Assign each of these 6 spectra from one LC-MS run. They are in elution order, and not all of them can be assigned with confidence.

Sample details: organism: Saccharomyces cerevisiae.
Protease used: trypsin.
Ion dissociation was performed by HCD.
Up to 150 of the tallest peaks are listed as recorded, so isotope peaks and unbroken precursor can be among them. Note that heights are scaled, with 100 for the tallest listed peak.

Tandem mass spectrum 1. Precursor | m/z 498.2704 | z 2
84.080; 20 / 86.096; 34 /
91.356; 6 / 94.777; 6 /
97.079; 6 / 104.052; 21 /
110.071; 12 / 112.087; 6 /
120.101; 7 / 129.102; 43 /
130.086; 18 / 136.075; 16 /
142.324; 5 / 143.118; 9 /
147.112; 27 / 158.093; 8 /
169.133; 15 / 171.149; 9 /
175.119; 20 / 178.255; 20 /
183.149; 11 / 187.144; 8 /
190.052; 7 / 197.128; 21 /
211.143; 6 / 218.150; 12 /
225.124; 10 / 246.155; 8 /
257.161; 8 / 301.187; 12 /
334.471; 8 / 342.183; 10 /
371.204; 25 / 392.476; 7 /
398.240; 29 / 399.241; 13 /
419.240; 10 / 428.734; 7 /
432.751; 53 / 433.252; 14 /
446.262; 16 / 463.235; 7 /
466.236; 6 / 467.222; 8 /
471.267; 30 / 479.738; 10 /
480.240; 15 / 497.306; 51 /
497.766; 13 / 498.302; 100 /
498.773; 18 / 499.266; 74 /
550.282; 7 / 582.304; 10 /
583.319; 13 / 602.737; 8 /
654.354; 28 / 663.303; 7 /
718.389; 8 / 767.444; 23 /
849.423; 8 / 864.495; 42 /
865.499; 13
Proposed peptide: MPIAHGIEK [99%]
Fragment ions: imm K-17 = 84.080, imm L/I = 86.096, imm M = 104.052, imm H = 110.071, y1-18 = 129.102, y1-17 = 130.086, y1 = 147.112, b3 = 342.183, int(PIAH) = 419.240, y8^2 = 432.751, y8^2 M+1 = 433.252, y4 = 446.262, b5 = 550.282, y5 = 583.319, y6 = 654.354, y7 = 767.444, b8 = 849.423, y8 = 864.495, y8 M+1 = 865.499

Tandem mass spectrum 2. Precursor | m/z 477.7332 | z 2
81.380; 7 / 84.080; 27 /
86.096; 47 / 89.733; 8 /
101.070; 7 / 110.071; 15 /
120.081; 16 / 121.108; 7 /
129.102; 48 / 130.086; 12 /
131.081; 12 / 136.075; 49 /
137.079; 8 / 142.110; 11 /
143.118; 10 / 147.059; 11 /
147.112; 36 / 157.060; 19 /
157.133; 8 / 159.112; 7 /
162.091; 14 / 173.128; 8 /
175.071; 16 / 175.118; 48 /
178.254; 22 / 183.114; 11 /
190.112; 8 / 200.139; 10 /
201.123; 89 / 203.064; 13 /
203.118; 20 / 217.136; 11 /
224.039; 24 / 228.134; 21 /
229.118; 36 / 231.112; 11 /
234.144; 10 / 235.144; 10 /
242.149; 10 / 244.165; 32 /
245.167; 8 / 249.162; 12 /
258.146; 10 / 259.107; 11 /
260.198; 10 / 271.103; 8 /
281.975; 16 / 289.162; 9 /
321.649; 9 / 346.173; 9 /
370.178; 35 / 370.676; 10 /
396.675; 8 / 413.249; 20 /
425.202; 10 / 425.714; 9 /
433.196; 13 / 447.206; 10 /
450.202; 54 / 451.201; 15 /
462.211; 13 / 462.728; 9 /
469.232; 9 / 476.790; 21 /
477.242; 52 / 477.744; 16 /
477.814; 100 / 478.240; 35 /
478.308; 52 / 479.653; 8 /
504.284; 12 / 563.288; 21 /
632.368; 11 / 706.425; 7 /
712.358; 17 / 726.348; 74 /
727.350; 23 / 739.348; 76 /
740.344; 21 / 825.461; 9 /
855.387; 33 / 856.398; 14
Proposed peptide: VEYIC[+71.0371]EK [90%]
Fragment ions: imm K-17 = 84.080, imm L/I = 86.096, y1-18 = 129.102, y1-17 = 130.086, imm Y = 136.075, imm Y M+1 = 137.079, y1 = 147.112, a2 = 201.123, b2 = 229.118, y2-18 = 258.146, y3 = 450.202, int(YIC[+71.0371]) = 451.201, y4 = 563.288, y5 = 726.348, y5 M+1 = 727.350, y6 = 855.387

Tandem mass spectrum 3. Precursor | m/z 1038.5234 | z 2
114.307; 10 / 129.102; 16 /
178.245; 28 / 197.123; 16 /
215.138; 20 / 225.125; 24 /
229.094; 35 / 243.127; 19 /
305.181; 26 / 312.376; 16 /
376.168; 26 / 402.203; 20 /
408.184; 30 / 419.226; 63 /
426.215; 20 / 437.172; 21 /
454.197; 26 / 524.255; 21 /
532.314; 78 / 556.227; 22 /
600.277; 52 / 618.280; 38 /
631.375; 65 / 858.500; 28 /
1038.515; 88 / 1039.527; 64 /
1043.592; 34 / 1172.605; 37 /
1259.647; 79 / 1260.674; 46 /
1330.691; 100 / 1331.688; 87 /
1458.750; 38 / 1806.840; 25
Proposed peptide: ELNNFQASENANIVINSAK [99%]
Fragment ions: y1-18 = 129.102, a2 = 215.138, b2-18 = 225.125, int(NN) = 229.094, y3 = 305.181, y4-17 = 402.203, y4 = 419.226, b4-17 = 454.197, y5 = 532.314, b5-18 = 600.277, b5 = 618.280, y6 = 631.375, y8 = 858.500, parent^2 = 1038.515, y10 = 1043.592, y11 = 1172.605, y12 = 1259.647, y13 = 1330.691, y13 M+1 = 1331.688, y14 = 1458.750

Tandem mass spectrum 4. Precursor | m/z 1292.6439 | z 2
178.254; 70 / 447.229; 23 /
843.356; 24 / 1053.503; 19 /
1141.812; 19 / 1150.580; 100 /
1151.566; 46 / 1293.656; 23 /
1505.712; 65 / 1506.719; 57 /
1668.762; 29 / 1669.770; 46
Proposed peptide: LFDAIVTGVYPEEPPLGGGSSTSYK [60%]
Fragment ions: b4 = 447.229, y11 = 1053.503, y12 = 1150.580, y15 = 1505.712, y15 M+1 = 1506.719, y16 = 1668.762, y16 M+1 = 1669.770

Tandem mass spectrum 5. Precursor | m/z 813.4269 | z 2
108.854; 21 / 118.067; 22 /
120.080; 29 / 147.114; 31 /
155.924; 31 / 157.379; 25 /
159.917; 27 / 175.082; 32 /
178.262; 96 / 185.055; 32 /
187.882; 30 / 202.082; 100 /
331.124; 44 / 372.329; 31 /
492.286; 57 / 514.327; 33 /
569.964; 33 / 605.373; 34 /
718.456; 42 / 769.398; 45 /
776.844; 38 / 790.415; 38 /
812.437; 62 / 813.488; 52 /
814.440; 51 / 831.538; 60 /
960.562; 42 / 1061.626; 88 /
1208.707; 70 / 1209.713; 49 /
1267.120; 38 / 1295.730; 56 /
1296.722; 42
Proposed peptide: SNESFTEILLTMIK [99%]
Fragment ions: imm F = 120.080, y1 = 147.114, b2-17 = 185.055, b2 = 202.082, b3 = 331.124, y4 = 492.286, y5 = 605.373, y6 = 718.456, y7 = 831.538, y9 = 1061.626, y10 = 1208.707, y10 M+1 = 1209.713, y11 = 1295.730

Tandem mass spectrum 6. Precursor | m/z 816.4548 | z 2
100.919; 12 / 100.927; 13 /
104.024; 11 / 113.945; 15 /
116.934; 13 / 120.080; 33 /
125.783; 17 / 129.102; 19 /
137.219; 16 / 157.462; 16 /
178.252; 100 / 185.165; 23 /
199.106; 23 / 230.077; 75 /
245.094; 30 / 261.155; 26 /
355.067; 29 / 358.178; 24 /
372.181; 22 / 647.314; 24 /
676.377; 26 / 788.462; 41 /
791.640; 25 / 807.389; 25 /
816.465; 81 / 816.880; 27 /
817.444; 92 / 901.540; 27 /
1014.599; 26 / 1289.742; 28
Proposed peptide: DNIAGFLLLTLEANK [90%]
Fragment ions: imm F = 120.080, y1-18 = 129.102, b2 = 230.077, y2 = 261.155, y7 = 788.462, y8 = 901.540, y9 = 1014.599, y12 = 1289.742